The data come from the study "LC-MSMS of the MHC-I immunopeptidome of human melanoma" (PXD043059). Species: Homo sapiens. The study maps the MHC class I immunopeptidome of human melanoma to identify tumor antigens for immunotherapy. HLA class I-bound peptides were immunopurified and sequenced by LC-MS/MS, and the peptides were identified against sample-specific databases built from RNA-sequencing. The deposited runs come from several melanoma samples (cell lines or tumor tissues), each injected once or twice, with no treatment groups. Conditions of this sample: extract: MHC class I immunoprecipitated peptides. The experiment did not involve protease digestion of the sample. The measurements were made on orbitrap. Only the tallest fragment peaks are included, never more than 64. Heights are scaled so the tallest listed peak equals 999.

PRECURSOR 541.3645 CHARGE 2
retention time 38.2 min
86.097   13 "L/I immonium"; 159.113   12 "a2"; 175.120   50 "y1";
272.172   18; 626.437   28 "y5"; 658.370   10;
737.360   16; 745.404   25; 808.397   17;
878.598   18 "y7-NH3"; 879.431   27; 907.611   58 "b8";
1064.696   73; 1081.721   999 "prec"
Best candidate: SVIRPILKR, 90%
Mods: none
Error: +1.2 ppm
Intensity explained: 86%
Cleavages seen: 2 of 8
Species: Homo sapiens
Order not fixed by the main ion series: S1-R4, P5-K8